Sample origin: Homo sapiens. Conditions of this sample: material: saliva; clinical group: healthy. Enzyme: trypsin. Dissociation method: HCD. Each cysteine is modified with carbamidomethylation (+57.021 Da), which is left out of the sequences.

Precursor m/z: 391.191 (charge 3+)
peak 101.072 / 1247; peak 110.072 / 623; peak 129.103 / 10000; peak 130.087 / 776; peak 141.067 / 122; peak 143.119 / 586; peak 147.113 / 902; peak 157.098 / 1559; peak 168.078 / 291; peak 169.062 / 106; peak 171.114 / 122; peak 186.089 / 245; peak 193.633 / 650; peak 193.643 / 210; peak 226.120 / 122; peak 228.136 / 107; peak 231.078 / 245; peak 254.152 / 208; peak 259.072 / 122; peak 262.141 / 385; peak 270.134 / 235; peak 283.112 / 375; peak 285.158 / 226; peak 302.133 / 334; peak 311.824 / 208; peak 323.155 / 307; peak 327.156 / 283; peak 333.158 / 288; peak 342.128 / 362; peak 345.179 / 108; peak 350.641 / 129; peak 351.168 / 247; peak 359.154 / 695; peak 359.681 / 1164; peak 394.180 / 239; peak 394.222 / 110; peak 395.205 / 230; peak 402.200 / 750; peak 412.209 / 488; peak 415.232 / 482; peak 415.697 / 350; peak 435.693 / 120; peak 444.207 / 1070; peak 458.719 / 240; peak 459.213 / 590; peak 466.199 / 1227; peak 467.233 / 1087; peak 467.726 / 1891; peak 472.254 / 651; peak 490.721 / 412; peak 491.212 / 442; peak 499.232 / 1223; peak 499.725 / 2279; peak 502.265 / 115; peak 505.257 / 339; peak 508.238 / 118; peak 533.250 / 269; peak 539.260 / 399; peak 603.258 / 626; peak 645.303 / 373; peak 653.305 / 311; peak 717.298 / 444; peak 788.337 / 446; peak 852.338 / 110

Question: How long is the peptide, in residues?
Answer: The peptide has 11 residues.

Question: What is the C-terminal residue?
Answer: Lysine, written K.

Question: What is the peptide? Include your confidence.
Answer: GVQGLNHGM(+15.99)DK (prob. 0.99)

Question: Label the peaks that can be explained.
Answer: 147.11 is y1 | 262.14 is y2 | 466.20 is y4 | 603.26 is y5 | 302.13 is y5++ | 717.30 is y6 | 359.15 is y6++ | 415.70 is y7++ | 444.21 is y8++ | 508.24 is y9++ | 157.10 is b2 | 285.16 is b3 | 130.09 is y1-NH3 | 345.18 is y3-CH4SO | 402.20 is y4-CH4SO | 539.26 is y5-CH4SO | 270.13 is y5-CH4SO++ | 653.31 is y6-CH4SO | 327.16 is y6-CH4SO++ | 350.64 is y6-NH3++ | 412.21 is y8-CH4SO++ | 435.69 is y8-NH3++ | 499.23 is y9-H2O++ | 499.73 is y9-NH3++ | 129.10 is a2 | 143.12 is internal GL-CO | 171.11 is internal GL | 186.09 is internal QG | 228.14 is internal VQ | 101.07 is immonium Q | 110.07 is immonium H

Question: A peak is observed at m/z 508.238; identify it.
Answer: At m/z 508.238 the ion is y9++, which denotes the last 9 residues (QGLNHGMDK), charge 2+.

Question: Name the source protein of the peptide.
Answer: Suprabasin (SBSN, Q6UWP8), residues 86 to 96.

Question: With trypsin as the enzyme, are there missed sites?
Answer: No.